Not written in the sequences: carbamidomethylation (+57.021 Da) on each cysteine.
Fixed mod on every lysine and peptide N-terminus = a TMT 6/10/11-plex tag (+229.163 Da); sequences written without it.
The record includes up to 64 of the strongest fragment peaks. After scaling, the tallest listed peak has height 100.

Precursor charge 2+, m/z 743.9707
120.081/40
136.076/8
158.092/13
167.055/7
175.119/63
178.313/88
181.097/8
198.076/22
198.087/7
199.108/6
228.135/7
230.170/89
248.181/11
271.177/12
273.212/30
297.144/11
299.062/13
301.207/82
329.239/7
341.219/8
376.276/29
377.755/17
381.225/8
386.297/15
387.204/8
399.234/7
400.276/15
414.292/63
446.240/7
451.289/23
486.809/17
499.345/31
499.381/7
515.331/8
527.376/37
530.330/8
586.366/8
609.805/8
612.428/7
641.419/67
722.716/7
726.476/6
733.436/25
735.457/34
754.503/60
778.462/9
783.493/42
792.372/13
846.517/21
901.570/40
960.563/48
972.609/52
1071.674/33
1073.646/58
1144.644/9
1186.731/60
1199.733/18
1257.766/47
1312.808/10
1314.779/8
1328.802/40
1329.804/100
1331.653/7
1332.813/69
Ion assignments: 120.081 [Imm-F] | 158.092 [y1-NH3] | 175.119 [y1] | 228.135 [internal LN] | 230.170 [intact tag] | 271.177 [y2-NH3] | 273.212 [a1] | 301.207 [b1] | 341.219 [internal LLN] | 386.297 [a2] | 399.234 [y3-NH3] | 414.292 [b2] | 446.240 [internal NLFA] | 499.381 [a3] | 515.331 [y4] | 527.376 [b3] | 586.366 [y5] | 641.419 [b4] | 733.436 [y6] | 735.457 [precursor-NH3(2+)] | 754.503 [b5] | 846.517 [y7] | 901.570 [b6] | 960.563 [y8] | 972.609 [b7] | 1071.674 [b8] | 1073.646 [y9] | 1186.731 [y10] | 1199.733 [b9] | 1312.808 [b10]
Likeliest peptide: ALLNLFAVQLR (0.99)
Precursor mass error: +2.3 ppm; Explained intensity: 59%; Backbone bonds with an ion: 10 of 10; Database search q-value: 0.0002; Order taken from the database: none

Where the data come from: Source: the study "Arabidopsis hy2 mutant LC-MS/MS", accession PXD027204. Source organism: Arabidopsis thaliana. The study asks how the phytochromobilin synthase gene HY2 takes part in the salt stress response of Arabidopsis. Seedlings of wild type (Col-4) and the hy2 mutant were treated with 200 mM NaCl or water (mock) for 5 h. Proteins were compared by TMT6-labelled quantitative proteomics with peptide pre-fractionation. Experimental condition: strain: Col-4; material: seedlings; genotype: wild type; medium: half-strength Murashige and Skoog, 1% sucrose, agar; fraction: 5. Peptides were generated by digestion with trypsin. Instrument: Orbitrap Fusion Lumos, HCD.